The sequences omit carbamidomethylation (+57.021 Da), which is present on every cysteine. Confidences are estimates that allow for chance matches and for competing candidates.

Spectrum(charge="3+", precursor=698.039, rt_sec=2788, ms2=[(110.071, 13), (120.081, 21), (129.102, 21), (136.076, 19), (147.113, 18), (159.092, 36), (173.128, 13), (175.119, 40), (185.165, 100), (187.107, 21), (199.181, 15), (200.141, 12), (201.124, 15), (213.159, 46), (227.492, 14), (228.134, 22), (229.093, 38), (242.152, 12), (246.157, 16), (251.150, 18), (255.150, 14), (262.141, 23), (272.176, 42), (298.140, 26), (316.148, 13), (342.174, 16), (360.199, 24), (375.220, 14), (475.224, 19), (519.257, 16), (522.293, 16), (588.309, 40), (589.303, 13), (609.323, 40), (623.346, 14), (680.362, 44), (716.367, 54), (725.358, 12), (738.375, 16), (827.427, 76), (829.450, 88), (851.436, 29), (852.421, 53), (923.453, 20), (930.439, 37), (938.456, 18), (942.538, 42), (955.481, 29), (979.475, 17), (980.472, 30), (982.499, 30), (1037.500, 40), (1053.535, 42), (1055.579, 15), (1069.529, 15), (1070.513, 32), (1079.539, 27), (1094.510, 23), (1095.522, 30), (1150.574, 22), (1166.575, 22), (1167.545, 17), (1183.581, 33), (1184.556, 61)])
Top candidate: IHTATVDNANLLLQIDNAR [0.99]
Mods: none
Matched intensity: 34%
Order not fixed by the main ion series: I1-H2, T3-V6
Ions assigned:
imm(H) 110.071
y1 175.119
y2 246.157
b2 251.150
int. TVD-H2O 298.140
int. TVD 316.148
y3 360.199
y4 475.224
b10^2+ 519.257
y5 588.309
b6 623.346
b13-NH3^2+ 680.362
y6 716.367
b7 738.375
y7 829.450
b8 852.421
b9 923.453
y8 942.538
b10 1037.500
b11 1150.574
Another precursor seems to contribute: VLNNQFASFIDK (2+, m/z 698.37): y1 147.113, b2 213.159, y2 262.141, y3 375.220, y4 522.293, y5 609.323, y7 827.427, y8 955.481, y9 1069.529

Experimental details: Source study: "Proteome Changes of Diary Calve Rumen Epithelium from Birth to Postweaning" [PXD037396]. The sample is from Bos taurus. The sample: strain: Holstein; material: rumen epithelium. Proteins were proteolysed with trypsin. Instrument: Q Exactive HF, HCD.